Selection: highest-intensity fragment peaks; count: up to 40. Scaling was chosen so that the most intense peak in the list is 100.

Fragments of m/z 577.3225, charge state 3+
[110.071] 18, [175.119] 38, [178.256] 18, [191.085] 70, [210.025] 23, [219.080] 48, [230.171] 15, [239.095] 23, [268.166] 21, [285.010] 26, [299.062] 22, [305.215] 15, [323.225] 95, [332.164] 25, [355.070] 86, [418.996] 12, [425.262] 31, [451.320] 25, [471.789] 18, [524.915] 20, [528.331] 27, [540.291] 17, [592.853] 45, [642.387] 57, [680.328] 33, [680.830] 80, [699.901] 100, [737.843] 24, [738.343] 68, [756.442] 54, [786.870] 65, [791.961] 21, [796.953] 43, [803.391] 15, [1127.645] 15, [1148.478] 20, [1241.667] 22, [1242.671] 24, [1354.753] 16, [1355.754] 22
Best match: M(+15.99)ALDVEIATYRK(+304.21) [0.99]
Modifications: oxidation on M1 and a TMTpro tag on K12 | Chemical formula: C70[13C]7H129N17[15N]2O23S | Theoretical neutral mass: 1728.9405 Da | Precursor mass error: +3.0 ppm | Explained intensity: 37% | Backbone bonds with an ion: 8 of 11 | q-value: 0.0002 | Observed mass: 1728.946 Da | Residues whose order the peaks leave open: A8-R11
Fragment annotation: 191.085: a2, 219.080: b2, 268.166: b3-CH4SO, 305.215: cleaved tag, 332.164: b3, 451.320: y1, 471.789: y5++, 528.331: y6++, 592.853: y7++, 642.387: y8++, 699.901: y9++, 756.442: y10++, 791.961: y11++

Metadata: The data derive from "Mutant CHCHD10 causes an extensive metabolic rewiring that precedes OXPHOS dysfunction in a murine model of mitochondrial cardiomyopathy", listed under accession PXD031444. The sample was obtained from Mus musculus. Conditions of this sample: material: heart. The peptides result from digestion with trypsin. MS2 spectra: HCD, acquired on Orbitrap Fusion Lumos.